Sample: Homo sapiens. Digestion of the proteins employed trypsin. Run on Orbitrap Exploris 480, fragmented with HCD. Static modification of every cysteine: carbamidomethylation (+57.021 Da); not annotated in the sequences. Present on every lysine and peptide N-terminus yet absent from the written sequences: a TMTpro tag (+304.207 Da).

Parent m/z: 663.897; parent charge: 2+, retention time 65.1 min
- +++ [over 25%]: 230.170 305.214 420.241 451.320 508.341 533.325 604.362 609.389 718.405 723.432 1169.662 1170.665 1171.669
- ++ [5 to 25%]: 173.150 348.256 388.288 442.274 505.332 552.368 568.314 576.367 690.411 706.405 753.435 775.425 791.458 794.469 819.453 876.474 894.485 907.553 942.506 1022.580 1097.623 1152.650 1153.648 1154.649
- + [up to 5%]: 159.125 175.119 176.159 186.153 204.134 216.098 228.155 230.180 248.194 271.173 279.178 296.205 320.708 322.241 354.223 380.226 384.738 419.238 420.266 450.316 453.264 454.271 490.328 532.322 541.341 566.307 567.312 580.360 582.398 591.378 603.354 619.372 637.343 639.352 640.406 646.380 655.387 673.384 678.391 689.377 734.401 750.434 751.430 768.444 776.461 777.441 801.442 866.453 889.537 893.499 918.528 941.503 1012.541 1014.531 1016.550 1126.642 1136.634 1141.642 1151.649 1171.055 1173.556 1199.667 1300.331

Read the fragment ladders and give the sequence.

Neutral precursor mass: 1325.779 Da, from m/z 663.897 at charge 2+.

y ions read from the C-terminal end; the starting point is water plus a proton (19.018):
y1 451.320: +432.302 = K(+304.21)
y2 508.341: +57.021 = G
y3 609.389: +101.048 = T
y4 723.432: +114.043 = N
y5 794.469: +71.037 = A
y6 907.553: +113.084 = L/I
Between the last y ion and the whole peptide (MH+): 419.23 = D with the terminal +304.21

With a proton (1.007) as the starting point, the b ladder from the N-terminus reads:
b1 420.241: +419.234 = D with the terminal +304.21
b2 533.325: +113.084 = L/I
b3 604.362: +71.037 = A
b4 718.405: +114.043 = N
b5 819.453: +101.048 = T
b6 876.474: +57.021 = G
What is left from the last b ion to MH+ less water: 432.30 = K(+304.21)

For the matched peptide, DLANTGK, the calculated mass is 1325.780 Da. The steps do not tell L from I, so the letters chosen there are not shown by the ladders.

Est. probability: 99%
Fragment assignments:
b1 420.241
b4 718.405
b2 533.325
tag ion 305.214
b3 604.362
y3 609.389
y2 508.341
y1 451.320
y4 723.432
y6 907.553
y5 794.469
b5 819.453
a2 505.332
a3 576.367
a4 690.411
b6 876.474
y4-NH3 706.405
a5 791.458
b5-H2O 801.442
y3-H2O 591.378
y5-H2O 776.461
prec-NH3++ 655.387
int NT 216.098
y5-NH3 777.441
y6-H2O 889.537
y2-H2O 490.328